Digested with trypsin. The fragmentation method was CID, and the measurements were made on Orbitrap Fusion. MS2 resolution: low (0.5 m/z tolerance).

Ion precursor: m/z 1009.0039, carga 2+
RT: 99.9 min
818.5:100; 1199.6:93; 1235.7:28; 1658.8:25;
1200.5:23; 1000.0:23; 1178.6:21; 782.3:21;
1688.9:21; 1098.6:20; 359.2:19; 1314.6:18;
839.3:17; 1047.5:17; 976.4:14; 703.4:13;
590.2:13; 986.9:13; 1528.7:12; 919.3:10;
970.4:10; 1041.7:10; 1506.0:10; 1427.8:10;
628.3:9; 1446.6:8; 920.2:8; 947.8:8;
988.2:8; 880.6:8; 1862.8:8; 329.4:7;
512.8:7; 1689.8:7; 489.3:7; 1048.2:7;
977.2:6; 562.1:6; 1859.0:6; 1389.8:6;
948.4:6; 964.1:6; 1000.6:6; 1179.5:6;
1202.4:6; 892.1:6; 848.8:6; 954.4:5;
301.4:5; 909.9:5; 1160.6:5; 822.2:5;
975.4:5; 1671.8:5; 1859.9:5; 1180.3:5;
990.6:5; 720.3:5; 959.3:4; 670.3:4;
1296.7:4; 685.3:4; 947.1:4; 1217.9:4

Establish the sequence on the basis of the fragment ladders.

Since the precursor at m/z 1009.0039 has charge 2+, its neutral mass is 2015.993 Da.

Beginning at water plus a proton (19.018), read the y ions from the C-terminus:
y? 359.2: +340.2 = an unread stretch
y? 628.3: +269.1 = maybe L/I + R; order not shown
y? 782.3: +154.0 = maybe G + P; order not shown
y? 839.3: +57.0 = G
y? 970.4: +131.1 = M
y? 1041.7: +71.3 = A
y? 1098.6: +56.9 = G
y? 1199.6: +101.0 = T
y? 1314.6: +115.0 = D
y? 1427.8: +113.2 = L/I
y? 1528.7: +100.9 = T
y? 1688.9: +160.2 = C(+57.02)
Subtract the last y ion from the whole peptide (MH+): 328.1 = V with the terminal +229.16

b series from the N-terminal end, starting value H+ (1.007):
b1 329.4: +328.4 = V with the terminal +229.16
b2 489.3: +159.9 = C(+57.02)
b3 590.2: +100.9 = T
b4 703.4: +113.2 = L/I
b5 818.5: +115.1 = D
b6 919.3: +100.8 = T
b7 976.4: +57.1 = G
b8 1047.5: +71.1 = A
b9 1178.6: +131.1 = M
b10 1235.7: +57.1 = G
b12 1389.8: +154.1 = maybe G + P; order not shown
b13 1446.6: +56.8 = G
b15 1658.8: +212.2 = maybe D + P, or L/I + V; order not shown
From the last b ion to the whole peptide (MH+, less water): 340.2 = an unread stretch

That gives (+229.16)-VC(+57.02)TLDTGAMG[154.1 Da]G[212.2 Da][340.2 Da]; these steps do not settle the rest. L is written for L/I.

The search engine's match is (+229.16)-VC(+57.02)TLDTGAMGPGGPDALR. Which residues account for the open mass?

The gap of 154.1 is PG, calculated 154.074.
The gap of 212.2 is PD, calculated 212.080.
The gap of 340.2 is ALR, calculated 340.222.
Total: 2015.997 Da calculated, 2015.993 Da from the precursor.

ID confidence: high
Labelled peaks:
301.4 a1
329.4 b1
359.2 y3
489.3 b2
590.2 b3
628.3 y6
703.4 b4
782.3 y8
818.5 b5
839.3 y9
919.3 b6
948.4 a7
970.4 y10
976.4 b7
977.2 b7+i
1000.0 p-H2O(2+)
1041.7 y11
1047.5 b8
1098.6 y12
1160.6 b9-H2O
1178.6 b9
1179.5 b9+i
1199.6 y13
1200.5 y13+i
1235.7 b10
1296.7 y14-H2O
1314.6 y14
1389.8 b12
1427.8 y15
1446.6 b13
1528.7 y16
1658.8 b15
1671.8 y17-NH3
1688.9 y17
1689.8 y17+i